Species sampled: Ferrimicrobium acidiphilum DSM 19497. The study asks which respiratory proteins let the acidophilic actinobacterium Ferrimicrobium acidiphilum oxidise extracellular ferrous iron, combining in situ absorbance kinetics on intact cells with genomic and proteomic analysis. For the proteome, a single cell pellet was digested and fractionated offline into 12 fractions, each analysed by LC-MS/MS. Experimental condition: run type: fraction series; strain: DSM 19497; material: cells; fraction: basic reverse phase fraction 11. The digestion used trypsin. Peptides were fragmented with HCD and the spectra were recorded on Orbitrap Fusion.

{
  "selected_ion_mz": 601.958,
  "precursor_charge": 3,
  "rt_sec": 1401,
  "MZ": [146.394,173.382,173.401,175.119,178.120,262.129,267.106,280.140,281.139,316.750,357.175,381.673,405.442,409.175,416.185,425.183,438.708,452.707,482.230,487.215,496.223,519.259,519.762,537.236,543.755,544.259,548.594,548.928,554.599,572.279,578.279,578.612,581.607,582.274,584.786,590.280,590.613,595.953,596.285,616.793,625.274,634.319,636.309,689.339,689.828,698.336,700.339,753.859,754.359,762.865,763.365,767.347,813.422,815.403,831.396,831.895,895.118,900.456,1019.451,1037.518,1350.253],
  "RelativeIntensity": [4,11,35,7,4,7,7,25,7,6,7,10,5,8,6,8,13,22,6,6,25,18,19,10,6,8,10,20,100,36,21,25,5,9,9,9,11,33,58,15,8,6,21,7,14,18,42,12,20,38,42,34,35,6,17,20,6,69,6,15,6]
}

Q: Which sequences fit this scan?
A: AAHEQVMHSLQYAYR (99%)

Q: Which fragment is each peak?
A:
ion	m/z
y1	175.12
y4	572.28
y5	700.34
y6	813.42
y7	900.46
y8	1037.52
y8++	519.26
y9++	584.79
y10++	634.32
y12++	762.87
y13++	831.40
y13+++	554.60
y14+++	578.28
b3	280.14
b5	537.24
b6	636.31
b7	767.35
b8++	452.71
b9++	496.22
b11++	616.79
y11-H2O++	689.34
y11-NH3++	689.83
y12-H2O++	753.86
y12-NH3++	754.36
b3-H2O	262.13
b9-H2O++	487.22
b10-H2O++	543.76
precursor-H2O+++	595.95
precursor-NH3+++	596.29
internal-HE	267.11
internal-EQV	357.18
y8++ isotope	519.76
b10-H2O++ isotope	544.26
y14+++ isotope	578.61
y12++ isotope	763.37
y13++ isotope	831.90